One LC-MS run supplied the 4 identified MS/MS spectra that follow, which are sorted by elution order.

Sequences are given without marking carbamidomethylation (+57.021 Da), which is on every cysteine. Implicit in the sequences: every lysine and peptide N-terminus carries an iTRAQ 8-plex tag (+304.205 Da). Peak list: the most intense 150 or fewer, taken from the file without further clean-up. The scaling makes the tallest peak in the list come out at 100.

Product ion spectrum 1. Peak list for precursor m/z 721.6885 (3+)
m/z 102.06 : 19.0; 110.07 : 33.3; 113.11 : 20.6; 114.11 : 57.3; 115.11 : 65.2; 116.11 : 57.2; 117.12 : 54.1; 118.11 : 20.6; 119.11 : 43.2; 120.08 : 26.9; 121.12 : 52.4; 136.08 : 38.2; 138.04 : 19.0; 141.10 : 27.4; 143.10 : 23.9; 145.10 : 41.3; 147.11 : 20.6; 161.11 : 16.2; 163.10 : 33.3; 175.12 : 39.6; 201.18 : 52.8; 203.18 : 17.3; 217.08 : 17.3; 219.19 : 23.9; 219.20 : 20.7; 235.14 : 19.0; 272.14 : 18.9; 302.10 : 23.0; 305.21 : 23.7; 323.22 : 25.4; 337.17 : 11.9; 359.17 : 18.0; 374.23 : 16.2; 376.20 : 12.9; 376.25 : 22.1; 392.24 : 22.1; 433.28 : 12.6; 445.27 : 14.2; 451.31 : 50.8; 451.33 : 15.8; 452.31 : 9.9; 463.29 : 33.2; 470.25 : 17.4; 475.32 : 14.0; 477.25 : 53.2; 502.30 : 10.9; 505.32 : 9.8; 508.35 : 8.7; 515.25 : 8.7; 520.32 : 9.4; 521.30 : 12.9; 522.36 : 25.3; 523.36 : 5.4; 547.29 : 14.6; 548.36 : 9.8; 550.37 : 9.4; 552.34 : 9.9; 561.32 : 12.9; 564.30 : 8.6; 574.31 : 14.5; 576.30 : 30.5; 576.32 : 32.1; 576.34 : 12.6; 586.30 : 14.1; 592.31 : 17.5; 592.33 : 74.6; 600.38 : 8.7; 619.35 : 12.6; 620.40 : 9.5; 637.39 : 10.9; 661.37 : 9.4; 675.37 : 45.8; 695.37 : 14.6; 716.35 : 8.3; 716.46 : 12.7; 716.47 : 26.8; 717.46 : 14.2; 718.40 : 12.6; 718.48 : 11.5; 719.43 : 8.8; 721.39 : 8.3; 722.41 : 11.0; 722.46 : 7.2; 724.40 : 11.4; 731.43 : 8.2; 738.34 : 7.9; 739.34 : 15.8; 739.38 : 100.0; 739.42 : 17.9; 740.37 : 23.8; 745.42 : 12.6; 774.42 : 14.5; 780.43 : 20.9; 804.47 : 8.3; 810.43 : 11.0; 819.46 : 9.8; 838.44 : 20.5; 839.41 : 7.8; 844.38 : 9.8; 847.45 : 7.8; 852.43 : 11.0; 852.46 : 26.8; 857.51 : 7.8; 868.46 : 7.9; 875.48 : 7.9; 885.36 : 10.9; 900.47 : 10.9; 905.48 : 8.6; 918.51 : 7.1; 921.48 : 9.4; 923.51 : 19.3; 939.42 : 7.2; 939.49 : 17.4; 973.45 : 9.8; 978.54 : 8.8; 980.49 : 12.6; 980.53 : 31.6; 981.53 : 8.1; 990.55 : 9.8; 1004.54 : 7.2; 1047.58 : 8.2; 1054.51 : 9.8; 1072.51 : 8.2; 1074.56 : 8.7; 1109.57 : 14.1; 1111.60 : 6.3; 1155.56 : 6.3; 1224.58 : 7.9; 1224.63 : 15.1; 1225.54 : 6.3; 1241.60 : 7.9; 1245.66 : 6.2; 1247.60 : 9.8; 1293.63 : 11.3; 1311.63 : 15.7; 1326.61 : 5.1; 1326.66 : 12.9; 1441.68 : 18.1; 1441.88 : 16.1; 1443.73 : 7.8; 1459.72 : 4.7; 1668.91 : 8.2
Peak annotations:
- 175.12: y1
- 376.20: y3
- 477.25: y4
- 576.32: y5
- 739.38: y6
- 852.46: y7
- 923.51: y8
- 980.53: y9
- 1109.57: y10
- 1224.58: y11
- 463.29: b2
- 592.33: b3
- 838.44: b5
- 939.49: b6
- 1054.51: b7
- 1311.63: b10
- 272.14: y2-NH3
- 359.17: y3-NH3
- 905.48: y8-H2O
- 445.27: b2-H2O
- 574.31: b3-H2O
- 675.37: b4-CH4SO
- 921.48: b6-H2O
- 1293.63: b10-H2O
- 302.10: internal-DEG
- 102.06: immonium E
- 136.08: immonium Y
- 113.11: reporter ion
- 114.11: reporter ion
- 115.11: reporter ion
- 116.11: reporter ion
- 117.12: reporter ion
- 118.11: reporter ion
- 119.11: reporter ion
- 121.12: reporter ion
- 981.53: y9 M+1
Peptide: SAEM[Oxidation]VTDEGAIYVTSNR
Confidence: 99%
Next best: -
Mods: oxidation on M4 | Molecular formula: C83[13C]7H147N24[15N]O34S | Calculated monoisotopic mass: 2162.0468 Da | Mass error: -1.5 ppm | Intensity explained: 42%

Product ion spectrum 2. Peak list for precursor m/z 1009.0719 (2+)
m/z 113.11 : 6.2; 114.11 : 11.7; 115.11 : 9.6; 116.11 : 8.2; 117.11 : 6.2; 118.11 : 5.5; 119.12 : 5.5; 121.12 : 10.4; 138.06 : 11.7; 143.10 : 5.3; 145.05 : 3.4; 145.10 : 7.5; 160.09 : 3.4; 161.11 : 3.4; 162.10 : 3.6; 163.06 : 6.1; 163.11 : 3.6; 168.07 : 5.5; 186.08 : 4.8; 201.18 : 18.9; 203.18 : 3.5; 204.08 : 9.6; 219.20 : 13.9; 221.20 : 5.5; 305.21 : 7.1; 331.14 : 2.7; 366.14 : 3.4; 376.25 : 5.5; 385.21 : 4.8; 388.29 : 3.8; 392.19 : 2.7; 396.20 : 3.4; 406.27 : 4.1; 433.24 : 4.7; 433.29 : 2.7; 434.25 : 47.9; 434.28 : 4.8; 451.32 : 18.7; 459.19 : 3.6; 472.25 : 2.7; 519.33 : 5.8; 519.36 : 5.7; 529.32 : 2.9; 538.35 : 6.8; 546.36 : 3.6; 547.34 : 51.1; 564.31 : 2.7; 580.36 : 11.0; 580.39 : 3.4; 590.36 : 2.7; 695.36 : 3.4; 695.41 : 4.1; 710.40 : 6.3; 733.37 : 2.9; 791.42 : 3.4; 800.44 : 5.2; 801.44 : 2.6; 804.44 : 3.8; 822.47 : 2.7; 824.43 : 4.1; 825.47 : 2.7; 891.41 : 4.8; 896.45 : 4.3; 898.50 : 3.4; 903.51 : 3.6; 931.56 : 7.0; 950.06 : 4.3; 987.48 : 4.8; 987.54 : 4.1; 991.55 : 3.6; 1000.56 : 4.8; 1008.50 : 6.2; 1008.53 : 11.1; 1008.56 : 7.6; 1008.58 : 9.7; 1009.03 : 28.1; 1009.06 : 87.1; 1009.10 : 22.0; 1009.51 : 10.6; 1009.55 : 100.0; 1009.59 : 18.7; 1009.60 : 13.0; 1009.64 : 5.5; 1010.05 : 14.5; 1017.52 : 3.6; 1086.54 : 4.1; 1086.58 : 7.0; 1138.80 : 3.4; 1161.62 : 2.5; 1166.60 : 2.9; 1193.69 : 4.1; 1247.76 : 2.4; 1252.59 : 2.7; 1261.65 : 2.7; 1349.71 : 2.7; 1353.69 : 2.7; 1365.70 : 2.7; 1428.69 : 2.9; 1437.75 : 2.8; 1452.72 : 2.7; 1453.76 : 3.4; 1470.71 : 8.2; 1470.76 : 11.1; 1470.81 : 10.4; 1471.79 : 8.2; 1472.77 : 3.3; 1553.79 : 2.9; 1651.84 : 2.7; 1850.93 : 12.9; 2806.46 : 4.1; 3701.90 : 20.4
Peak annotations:
- 451.32: y1
- 580.36: y2
- 824.43: y4
- 987.48: y5
- 1086.58: y6
- 1470.76: y10
- 434.25: b1
- 547.34: b2
- 1193.69: b8
- 1437.75: b10
- 1453.76: y10-NH3
- 529.32: b2-H2O
- 800.44: b5-H2O
- 385.21: internal-IPSS
- 305.21: whole tag
- 113.11: reporter ion
- 114.11: reporter ion
- 115.11: reporter ion
- 116.11: reporter ion
- 117.11: reporter ion
- 118.11: reporter ion
- 119.12: reporter ion
- 121.12: reporter ion
- 801.44: b5-H2O M+1
Peptide: EIPSSIVYEDEK
Confidence: 99%
Next best: -
Mods: only the fixed ones | Molecular formula: C76[13C]14H145N19[15N]2O30 | Calculated monoisotopic mass: 2016.0877 Da | Mass error: +20.6 ppm | Intensity explained: 26%

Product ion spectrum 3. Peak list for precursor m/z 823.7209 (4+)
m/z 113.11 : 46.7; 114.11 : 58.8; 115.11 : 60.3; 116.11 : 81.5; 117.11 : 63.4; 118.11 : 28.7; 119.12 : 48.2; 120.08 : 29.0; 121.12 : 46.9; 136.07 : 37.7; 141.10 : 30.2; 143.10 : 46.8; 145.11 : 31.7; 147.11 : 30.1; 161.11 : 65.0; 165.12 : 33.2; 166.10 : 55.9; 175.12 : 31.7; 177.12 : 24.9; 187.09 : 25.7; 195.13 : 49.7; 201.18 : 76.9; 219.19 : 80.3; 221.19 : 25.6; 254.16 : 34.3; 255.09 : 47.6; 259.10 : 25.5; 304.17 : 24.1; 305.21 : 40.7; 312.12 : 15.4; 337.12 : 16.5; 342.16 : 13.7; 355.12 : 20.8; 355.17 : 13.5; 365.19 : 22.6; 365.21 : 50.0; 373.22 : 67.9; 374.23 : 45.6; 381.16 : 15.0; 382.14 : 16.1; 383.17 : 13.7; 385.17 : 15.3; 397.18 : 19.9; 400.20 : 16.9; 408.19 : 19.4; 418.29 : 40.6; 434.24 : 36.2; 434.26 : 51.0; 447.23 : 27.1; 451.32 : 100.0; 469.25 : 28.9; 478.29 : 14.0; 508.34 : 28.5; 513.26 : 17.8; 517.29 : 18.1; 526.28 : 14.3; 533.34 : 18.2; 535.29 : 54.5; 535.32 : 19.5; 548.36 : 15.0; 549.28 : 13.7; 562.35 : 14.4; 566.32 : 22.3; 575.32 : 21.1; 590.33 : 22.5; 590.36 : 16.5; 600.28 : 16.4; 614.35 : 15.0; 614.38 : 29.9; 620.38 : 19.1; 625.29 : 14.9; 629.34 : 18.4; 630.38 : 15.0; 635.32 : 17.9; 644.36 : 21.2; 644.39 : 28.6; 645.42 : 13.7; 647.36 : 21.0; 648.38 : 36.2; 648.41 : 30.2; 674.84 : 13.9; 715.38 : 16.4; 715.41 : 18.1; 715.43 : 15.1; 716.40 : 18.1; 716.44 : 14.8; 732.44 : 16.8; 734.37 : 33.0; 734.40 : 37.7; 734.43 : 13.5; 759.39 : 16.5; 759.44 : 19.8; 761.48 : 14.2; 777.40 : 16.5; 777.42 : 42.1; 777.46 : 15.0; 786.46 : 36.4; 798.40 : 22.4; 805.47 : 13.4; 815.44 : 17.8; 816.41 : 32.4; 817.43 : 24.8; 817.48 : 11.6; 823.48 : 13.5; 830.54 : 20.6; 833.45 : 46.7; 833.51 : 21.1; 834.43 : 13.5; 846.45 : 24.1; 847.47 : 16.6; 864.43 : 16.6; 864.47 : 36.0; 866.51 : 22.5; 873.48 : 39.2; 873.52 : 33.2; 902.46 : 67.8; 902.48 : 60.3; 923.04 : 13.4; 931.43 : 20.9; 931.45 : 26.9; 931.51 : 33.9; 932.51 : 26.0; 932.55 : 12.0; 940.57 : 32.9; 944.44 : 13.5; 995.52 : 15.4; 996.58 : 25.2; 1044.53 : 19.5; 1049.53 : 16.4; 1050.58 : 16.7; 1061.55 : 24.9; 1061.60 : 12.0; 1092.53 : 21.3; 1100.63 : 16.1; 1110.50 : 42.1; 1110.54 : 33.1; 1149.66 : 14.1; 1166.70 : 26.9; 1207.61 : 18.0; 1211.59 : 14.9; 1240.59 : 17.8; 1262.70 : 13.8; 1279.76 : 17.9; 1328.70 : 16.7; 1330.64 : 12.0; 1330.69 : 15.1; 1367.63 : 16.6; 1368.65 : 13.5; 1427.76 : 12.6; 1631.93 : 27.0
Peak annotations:
- 175.12: y1
- 304.17: y2
- 635.32: y5
- 734.37: y6
- 902.48: y8
- 866.51: y14++
- 923.04: y15++
- 418.29: b1
- 647.36: b4
- 734.40: b5
- 833.45: b6
- 932.55: b7
- 1061.60: b8
- 1279.76: b21++
- 716.40: b5-H2O
- 1330.69: b11-H2O
- 562.35: a3
- 805.47: a6
- 305.21: whole tag
- 113.11: reporter ion
- 114.11: reporter ion
- 115.11: reporter ion
- 116.11: reporter ion
- 117.11: reporter ion
- 118.11: reporter ion
- 119.12: reporter ion
- 121.12: reporter ion
Peptide: LGDGSVVEADTVIVGIGAKPAVSPFER
Confidence: 90%
Next best: -
Mods: only the fixed ones | Molecular formula: C133[13C]14H243N37[15N]2O45 | Calculated monoisotopic mass: 3290.8336 Da | Mass error: +6.4 ppm | Intensity explained: 22%
Likely interfering peptide: ETIESMDEQNLSATYK/3 at m/z 823.09, with y1 451.32, y3 715.43, b5 864.47, y7 1100.63, b9 1367.63

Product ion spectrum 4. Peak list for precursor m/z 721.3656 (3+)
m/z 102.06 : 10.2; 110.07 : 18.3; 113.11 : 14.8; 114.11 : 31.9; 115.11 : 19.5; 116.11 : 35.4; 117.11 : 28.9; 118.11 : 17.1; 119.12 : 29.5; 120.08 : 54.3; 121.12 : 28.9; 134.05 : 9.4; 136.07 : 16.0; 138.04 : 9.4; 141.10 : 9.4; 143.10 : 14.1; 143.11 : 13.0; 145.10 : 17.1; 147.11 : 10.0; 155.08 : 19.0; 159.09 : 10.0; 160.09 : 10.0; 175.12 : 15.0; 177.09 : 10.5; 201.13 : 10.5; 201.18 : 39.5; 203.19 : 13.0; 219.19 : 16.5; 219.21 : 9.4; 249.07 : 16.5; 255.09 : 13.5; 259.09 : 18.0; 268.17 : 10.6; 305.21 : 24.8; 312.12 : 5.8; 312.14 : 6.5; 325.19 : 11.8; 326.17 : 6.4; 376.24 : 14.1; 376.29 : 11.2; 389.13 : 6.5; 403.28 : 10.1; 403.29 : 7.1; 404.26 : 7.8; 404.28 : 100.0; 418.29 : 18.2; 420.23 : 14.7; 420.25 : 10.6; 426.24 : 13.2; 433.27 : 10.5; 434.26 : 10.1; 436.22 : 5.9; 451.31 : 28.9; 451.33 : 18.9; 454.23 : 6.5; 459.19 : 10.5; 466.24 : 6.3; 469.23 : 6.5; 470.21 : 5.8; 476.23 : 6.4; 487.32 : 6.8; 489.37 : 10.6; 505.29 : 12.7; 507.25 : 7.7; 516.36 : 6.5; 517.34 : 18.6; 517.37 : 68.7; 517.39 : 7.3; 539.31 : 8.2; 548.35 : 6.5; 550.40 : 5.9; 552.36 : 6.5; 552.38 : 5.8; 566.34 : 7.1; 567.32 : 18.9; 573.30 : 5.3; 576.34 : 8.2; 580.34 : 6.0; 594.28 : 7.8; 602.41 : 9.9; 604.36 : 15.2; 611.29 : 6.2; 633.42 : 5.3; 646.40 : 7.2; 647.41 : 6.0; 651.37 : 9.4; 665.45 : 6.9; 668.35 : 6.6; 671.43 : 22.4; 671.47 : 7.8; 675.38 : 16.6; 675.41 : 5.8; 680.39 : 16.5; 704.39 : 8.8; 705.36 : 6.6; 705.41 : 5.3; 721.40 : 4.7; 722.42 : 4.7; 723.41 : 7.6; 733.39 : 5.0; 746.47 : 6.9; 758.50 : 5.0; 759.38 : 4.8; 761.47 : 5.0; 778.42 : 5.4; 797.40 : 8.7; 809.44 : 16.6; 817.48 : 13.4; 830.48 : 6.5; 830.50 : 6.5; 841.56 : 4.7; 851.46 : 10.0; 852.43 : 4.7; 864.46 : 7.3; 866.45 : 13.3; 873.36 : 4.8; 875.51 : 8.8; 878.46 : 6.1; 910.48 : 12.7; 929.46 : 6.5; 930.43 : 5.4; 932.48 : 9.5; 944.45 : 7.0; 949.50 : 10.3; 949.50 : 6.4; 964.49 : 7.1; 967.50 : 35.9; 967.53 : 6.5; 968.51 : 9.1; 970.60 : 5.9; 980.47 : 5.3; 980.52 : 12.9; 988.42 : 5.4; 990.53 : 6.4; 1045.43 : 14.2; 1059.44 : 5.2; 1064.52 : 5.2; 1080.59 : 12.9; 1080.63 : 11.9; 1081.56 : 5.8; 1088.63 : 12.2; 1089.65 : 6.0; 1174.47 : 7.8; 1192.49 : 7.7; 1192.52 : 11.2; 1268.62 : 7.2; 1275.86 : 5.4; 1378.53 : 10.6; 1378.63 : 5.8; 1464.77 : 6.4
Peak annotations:
- 134.05: y1
- 249.07: y2
- 873.36: y7
- 988.42: y8
- 1045.43: y9
- 1192.49: y10
- 1378.53: y12
- 404.28: b1
- 517.37: b2
- 671.43: b4
- 841.56: b6
- 970.60: b7
- 723.41: b11++
- 389.13: y4-H2O
- 1174.47: y10-H2O
- 376.29: a1
- 489.37: a2
- 325.19: internal-PGLG
- 454.23: internal-PGLGE
- 476.23: internal-FGDR
- 102.06: immonium E
- 136.07: immonium Y
- 113.11: reporter ion
- 114.11: reporter ion
- 115.11: reporter ion
- 116.11: reporter ion
- 117.11: reporter ion
- 118.11: reporter ion
- 119.12: reporter ion
- 121.12: reporter ion
Peptide: VIPGLGEFGDRYFGTDD
Confidence: 99%
Next best: -
Mods: only the fixed ones | Molecular formula: C91[13C]7H144N23[15N]O31 | Calculated monoisotopic mass: 2161.0635 Da | Mass error: +5.3 ppm | Intensity explained: 31%

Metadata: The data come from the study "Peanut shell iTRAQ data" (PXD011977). Sampled organism(s): Arachis hypogaea. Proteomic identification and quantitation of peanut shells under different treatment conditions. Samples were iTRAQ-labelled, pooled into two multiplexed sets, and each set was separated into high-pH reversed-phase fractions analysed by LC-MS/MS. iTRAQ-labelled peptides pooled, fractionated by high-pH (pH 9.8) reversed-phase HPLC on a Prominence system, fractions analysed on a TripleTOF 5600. Conditions of this sample: run type: fraction series; material: shell; extract: high-pH reversed-phase peptide fraction; itraq channels: mixed treatment conditions. Cleaved with trypsin. MS/MS acquired on TripleTOF 5600.